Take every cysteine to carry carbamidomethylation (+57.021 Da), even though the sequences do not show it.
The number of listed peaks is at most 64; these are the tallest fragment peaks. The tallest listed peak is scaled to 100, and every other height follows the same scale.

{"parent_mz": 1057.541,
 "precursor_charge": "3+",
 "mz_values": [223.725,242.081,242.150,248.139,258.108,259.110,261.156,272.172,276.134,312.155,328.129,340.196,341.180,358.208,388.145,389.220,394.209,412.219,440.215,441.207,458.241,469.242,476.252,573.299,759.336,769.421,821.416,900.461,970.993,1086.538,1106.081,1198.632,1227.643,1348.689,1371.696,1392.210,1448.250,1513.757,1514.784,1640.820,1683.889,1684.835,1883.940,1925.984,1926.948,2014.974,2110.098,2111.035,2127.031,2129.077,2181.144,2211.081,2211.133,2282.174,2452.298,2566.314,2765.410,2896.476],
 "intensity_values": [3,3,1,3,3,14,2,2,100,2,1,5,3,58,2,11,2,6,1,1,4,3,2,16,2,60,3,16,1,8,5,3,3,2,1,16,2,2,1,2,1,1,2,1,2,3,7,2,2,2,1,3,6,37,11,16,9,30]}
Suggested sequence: FQLSENGIATGLAIDRNGNLWMPVSQPNK
Probability: 0.99
Calculated monoisotopic mass: 3169.5979 Da | Share of listed intensity explained: 81% | Cleavages seen: 15 of 28 | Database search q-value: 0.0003 | From protein: Copper resistance protein CopC/CopD (NVIE_014310, A0A060HR63) | Residues: 709-737 | Protein's organism: Nitrososphaera viennensis | Precursor neutral mass: 3169.601 Da | Residues whose order the peaks leave open: F1-Q2, G7-I8, G11-D15, R16-L20, P23-V24, S25-Q26, N28-K29
Interpreted peaks: 261.156: y(2) | 358.208: y(3) | 573.299: y(5) | 769.421: y(7) | 900.461: y(8) | 1086.538: y(9) | 1640.820: y(14) | 2110.098: y(19) | 2211.133: y(20) | 1106.081: y(20)++ | 2282.174: y(21) | 2452.298: y(23) | 2566.314: y(24) | 1448.250: y(27)++ | 276.134: b(2) | 389.220: b(3) | 476.252: b(4) | 340.196: y(3)-H2O | 341.180: y(3)-NH3 | 469.242: y(4)-NH3 | 2765.410: y(26)-NH3 | 259.110: b(2)-NH3 | 458.241: b(4)-H2O | 759.336: b(7)-NH3 | 1513.757: b(15)-NH3 | 248.139: a(2) | 242.150: int(QL) | 388.145: int(SENG) | 412.219: int(PVSQ)

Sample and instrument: Organism: Nitrososphaera viennensis EN76. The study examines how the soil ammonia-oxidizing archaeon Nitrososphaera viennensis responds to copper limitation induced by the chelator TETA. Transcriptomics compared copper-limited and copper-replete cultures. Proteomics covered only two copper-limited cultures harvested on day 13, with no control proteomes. Sample details: strain: EN76; material: cells; treatment: copper limitation (TETA chelator); time: 13 days; extract: TRIzol protein extract. The protease here was trypsin. Spectra were acquired on Q Exactive Plus. Fragments with a clear isotope pattern were recalculated as singly charged ions.